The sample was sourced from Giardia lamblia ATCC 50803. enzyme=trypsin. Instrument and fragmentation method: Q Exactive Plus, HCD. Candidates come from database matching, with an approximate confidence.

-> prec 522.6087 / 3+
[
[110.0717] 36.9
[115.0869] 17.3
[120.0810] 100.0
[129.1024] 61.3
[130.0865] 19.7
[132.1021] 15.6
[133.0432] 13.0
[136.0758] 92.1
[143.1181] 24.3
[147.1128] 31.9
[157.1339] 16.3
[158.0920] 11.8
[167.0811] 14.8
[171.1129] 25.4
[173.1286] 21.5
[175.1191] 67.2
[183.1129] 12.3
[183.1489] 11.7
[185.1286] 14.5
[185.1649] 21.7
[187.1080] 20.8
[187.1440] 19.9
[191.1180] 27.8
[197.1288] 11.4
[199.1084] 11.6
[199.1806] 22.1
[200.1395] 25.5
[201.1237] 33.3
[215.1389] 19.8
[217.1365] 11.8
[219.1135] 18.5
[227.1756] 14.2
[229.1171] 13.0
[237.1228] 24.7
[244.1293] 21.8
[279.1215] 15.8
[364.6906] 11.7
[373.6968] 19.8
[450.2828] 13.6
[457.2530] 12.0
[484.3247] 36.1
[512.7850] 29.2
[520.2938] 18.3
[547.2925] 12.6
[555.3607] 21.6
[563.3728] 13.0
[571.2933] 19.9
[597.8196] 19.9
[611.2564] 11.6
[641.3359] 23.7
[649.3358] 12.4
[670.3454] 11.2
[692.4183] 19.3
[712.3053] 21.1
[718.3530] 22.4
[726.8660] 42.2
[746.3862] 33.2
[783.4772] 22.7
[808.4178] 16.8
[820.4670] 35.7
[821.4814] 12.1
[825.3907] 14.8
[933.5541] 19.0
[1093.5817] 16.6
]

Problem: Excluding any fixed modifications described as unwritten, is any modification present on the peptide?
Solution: Yes, report carbamidomethylation on C6.

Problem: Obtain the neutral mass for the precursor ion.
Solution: Neutral mass: 1564.804 Da; formula: (m/z − 1.00728) × 3.

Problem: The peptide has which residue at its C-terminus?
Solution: R, arginine.

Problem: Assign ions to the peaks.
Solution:
m/z 175.1191: y1+ +R
m/z 450.2828: y3+ +FK
m/z 563.3728: y4+ +L
m/z 820.4670: y6+ +QE
m/z 933.5541: y7+ +I
m/z 1093.5817: y8+ +C[+57.0215]
m/z 547.2925: y8++
m/z 597.8196: y9++ +T
m/z 641.3359: y10++ +S
m/z 726.8660: y12++ +GN
m/z 171.1129: b2+ +IG
m/z 158.0920: y1-NH3+
m/z 718.3530: y12-NH3++
m/z 143.1181: a2+
m/z 120.0810: F immonium
m/z 133.0432: C(cam) immonium

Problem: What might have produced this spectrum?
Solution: IGNSTC[+57.0215]IQELFKR (prob. 0.99)

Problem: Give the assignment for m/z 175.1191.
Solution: The peak at m/z 175.1191 is y1+: the last residue (R), charge 1+.

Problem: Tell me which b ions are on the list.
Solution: b2.

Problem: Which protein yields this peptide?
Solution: Tubulin beta chain (P05304, Giardia intestinalis), residues 368 to 380 (not unique: other genes encoding it, 5).